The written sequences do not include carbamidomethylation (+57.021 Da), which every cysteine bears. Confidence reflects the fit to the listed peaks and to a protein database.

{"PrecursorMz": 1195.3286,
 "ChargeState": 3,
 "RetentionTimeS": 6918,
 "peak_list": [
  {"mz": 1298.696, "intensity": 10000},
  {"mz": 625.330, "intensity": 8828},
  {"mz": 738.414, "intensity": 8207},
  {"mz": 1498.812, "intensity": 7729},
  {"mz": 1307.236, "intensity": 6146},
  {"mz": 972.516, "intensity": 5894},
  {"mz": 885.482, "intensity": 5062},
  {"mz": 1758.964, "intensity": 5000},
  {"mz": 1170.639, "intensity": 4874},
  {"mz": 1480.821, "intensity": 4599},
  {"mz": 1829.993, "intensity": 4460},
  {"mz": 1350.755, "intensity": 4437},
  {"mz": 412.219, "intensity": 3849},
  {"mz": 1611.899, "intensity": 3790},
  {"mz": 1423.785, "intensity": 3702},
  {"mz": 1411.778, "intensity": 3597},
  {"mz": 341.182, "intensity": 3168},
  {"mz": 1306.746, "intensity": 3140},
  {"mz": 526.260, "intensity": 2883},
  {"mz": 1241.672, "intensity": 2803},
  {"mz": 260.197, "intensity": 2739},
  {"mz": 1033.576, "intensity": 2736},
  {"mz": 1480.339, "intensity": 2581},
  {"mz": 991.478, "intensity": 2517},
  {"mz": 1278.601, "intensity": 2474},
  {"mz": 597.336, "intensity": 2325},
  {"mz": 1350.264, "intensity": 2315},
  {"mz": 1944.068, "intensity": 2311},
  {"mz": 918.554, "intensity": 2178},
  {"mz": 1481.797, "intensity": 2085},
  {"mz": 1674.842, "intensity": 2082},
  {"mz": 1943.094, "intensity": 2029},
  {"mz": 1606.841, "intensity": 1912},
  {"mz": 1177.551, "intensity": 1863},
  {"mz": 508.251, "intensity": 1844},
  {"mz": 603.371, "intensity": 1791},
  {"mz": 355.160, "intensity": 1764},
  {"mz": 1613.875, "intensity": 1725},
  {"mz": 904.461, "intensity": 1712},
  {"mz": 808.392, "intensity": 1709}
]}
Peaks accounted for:
| m/z | ion |
|---|---|
| 260.197 | y2 |
| 341.182 | internal PDK |
| 412.219 | b4 |
| 508.251 | b5-H2O |
| 526.260 | b5 |
| 597.336 | a6 |
| 603.371 | y5 |
| 625.330 | b6 |
| 738.414 | b7 |
| 885.482 | b8 |
| 918.554 | y8 |
| 972.516 | b9 |
| 1033.576 | y9 |
| 1170.639 | y10 |
| 1241.672 | y11 |
| 1298.696 | y12 |
| 1411.778 | y13 |
| 1423.785 | y27²⁺ |
| 1481.797 | y14-NH3 |
| 1498.812 | y14 |
| 1611.899 | y15 |
| 1758.964 | y16 |
| 1829.993 | y17 |
| 1943.094 | y18 |
Call: APDKNVIFSPLSISTALAFLSLGAHN(+0.98)TTLTEILK
Match confidence: confident
PTMs: deamidation on N26
Error: +2.5 ppm
Matched intensity: 70%
Protein: Alpha-1-antichymotrypsin (SERPINA3, P01011)
Protein positions: 68-101
Taxon: Homo sapiens
Observed mass: 3582.964 Da
Residues whose order the peaks leave open: A1-K4, P10-A16, T27-L29, T30-I32, L33-K34

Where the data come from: The sample was prepared from Homo sapiens. Conditions of this sample: material: lung tissue; clinical group: lung adenocarcinoma tumor; method: nanoLC-MS/MS, Q Exactive Plus, data-dependent, label-free. The digestion used trypsin. The data were collected using HCD fragmentation.